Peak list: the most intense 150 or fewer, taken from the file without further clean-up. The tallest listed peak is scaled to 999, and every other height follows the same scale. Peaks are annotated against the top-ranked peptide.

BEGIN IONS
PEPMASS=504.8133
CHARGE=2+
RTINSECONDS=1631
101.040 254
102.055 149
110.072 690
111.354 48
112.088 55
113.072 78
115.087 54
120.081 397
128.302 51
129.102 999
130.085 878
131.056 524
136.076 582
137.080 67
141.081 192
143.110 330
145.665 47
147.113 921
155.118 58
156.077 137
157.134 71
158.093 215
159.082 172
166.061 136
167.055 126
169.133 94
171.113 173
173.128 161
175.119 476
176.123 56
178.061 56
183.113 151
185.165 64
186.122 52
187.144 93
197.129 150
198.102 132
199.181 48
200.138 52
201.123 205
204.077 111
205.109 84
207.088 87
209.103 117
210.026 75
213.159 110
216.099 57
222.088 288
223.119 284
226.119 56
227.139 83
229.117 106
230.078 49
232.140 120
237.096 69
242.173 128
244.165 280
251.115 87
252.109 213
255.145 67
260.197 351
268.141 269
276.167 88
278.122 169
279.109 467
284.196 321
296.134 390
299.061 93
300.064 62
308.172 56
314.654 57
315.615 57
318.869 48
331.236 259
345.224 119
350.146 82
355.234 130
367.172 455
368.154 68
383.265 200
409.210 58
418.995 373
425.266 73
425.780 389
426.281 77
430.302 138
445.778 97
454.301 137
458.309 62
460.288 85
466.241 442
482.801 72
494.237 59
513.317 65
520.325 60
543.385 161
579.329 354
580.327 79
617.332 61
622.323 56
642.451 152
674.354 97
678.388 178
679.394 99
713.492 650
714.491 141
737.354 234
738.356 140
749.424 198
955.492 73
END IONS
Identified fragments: y1 +K at 147.113; y2 +L at 260.197; y3 +A at 331.236; y4 +V at 430.302; y5 +L at 543.385; y6 +V at 642.451; y7 +A at 713.492; y8^2+ +H at 425.780; b2 +[Carbamidomethyl]-TH at 296.134; b3 +A at 367.172; b4 +V at 466.241; b5 +L at 579.329; b6 +V at 678.388; b7 +A at 749.424; y1-H2O at 129.102; y1-NH3 at 130.085; b2-H2O at 278.122; a2 at 268.141; int(AVL) at 284.196; int(HAV) at 308.172; int(AVLV) at 383.265; H immonium at 110.072; y8^2+ 13C at 426.281; b6 13C at 679.394; y7 13C at 714.491
Peptide matches: {"[Carbamidomethyl]-THAVLVALK": "likely", "TH[Carbamidomethyl]AVLVALK": "unlikely"}
These differ only in where the modification sits.

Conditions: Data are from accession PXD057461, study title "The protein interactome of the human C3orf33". The analysed material came from Homo sapiens. The sample: strain: U2OS; material: cells; genotype: stable expression of 3xFlag-tagged C3orf33; treatment: anti-Flag affinity purification; medium: DMEM high glucose with 10% FBS; extract: anti-Flag bead eluate (3xFlag peptide competition). Digestion protease: trypsin. Analysis was carried out on Q Exactive.